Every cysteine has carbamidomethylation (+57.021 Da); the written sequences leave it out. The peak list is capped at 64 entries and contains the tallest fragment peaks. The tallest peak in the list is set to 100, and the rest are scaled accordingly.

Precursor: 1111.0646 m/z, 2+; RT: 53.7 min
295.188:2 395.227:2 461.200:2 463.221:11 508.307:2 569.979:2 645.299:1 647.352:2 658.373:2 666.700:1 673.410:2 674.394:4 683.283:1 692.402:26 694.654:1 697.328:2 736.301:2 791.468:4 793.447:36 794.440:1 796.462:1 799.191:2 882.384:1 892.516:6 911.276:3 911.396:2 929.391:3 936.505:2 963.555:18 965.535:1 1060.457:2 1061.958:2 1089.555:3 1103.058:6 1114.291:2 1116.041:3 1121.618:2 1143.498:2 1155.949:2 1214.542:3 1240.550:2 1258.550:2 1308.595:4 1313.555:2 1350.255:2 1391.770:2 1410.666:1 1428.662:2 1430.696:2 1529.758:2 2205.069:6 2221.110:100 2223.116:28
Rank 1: SFLDYGFNNTVAVTPSLTFK (confidence 90%)
Modified residues: none | Chemical formula: C104H153N23O31 | Monoisotopic mass: 2220.1103 Da | Error: +2.0 ppm | Share of listed intensity explained: 66% | Backbone bonds with an ion: 8 of 19 | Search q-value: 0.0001 | Organism: Flavobacterium johnsoniae | Precursor neutral mass: 2220.115 Da
Identified fragments: y3 = 395.227 | y4 = 508.307 | y6 = 692.402 | y7 = 793.447 | y8 = 892.516 | y9 = 963.555 | y13 = 1391.770 | b4 = 463.221 | b11 = 1258.550 | b13 = 1428.662 | y6-H2O = 674.394 | b11-H2O = 1240.550 | b13-H2O = 1410.666 | parent = 2221.110

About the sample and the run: Sample origin: Flavobacterium johnsoniae. The protein sample was treated with trypsin for digestion. Acquired on timsTOF Pro.